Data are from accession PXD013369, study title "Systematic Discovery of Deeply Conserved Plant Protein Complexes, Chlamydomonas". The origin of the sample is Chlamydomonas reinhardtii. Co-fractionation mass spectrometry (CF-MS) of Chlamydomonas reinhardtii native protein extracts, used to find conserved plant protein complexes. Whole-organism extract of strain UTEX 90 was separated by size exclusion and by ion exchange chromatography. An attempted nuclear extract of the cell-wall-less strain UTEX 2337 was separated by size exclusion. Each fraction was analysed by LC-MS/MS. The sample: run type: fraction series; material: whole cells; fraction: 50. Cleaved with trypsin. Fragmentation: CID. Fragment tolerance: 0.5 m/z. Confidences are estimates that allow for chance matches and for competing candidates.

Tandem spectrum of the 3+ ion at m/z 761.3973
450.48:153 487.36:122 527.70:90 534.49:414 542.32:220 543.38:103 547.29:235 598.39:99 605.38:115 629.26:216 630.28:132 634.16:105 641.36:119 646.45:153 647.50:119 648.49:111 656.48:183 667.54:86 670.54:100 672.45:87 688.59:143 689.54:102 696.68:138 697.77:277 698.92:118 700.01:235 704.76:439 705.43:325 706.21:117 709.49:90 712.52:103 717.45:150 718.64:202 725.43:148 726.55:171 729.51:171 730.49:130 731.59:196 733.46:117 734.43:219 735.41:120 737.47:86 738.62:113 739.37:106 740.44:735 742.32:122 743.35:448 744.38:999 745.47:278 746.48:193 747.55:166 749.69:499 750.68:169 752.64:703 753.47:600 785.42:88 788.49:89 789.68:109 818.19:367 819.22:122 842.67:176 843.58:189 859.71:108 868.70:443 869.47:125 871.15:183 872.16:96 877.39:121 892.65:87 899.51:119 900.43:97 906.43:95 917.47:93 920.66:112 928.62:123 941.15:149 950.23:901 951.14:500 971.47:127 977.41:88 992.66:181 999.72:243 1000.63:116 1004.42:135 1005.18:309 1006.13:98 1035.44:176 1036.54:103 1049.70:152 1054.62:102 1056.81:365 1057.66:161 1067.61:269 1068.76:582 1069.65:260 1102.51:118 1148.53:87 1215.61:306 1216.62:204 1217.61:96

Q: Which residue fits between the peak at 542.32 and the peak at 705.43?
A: With a residue mass of 163.06, tyrosine (Y) matches the gap of 163.11.

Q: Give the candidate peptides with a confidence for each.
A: GINVYTHGEMLPAHGYPGLKK, 99%

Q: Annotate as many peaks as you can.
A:
534.49 y_10++
542.32 y_5
543.38 y_5 M+1
547.29 b_5
656.48 y_12++
704.76 y_19+++
705.43 y_6
744.38 y_7-H2O
749.69 y_14++
785.42 b_7
789.68 b_15++
818.19 y_15++
868.70 y_16++
871.15 b_16++
899.51 y_8
950.23 y_17++
971.47 b_9
999.72 y_18++
1056.81 y_19++
1067.61 y_10
1068.76 b_20++
1102.51 b_10
1215.61 b_11
1216.62 b_11 M+1